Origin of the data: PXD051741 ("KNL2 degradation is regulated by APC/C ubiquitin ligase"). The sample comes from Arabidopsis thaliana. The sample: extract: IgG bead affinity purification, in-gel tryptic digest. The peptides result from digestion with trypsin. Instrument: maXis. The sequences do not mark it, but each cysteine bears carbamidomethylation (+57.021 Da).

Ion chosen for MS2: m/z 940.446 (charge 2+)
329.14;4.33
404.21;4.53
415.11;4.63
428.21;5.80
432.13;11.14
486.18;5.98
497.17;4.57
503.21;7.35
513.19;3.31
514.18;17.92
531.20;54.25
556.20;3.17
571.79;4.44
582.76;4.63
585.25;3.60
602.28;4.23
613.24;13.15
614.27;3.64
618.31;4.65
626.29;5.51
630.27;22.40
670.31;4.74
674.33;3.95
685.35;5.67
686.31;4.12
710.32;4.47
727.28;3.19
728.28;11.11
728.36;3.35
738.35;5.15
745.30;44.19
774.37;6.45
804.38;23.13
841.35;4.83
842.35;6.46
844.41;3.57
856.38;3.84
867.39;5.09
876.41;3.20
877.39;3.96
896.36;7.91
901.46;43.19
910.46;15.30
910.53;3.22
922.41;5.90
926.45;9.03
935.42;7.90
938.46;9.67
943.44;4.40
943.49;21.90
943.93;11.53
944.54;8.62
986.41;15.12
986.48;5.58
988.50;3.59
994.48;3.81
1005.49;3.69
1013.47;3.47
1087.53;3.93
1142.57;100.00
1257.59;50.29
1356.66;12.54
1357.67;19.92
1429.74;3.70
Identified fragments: {"b5-H2O": 428.21, "b7": 618.31, "y6-H2O": 670.31, "b9": 804.38, "y8": 876.41, "b11-H2O": 986.48, "b12-H2O": 1087.53}
Putative peptide: VTSASATGESLTSEQQNGL
Match confidence: 0.60
Not ruled out: -
Neutral mass: 1878.877 Da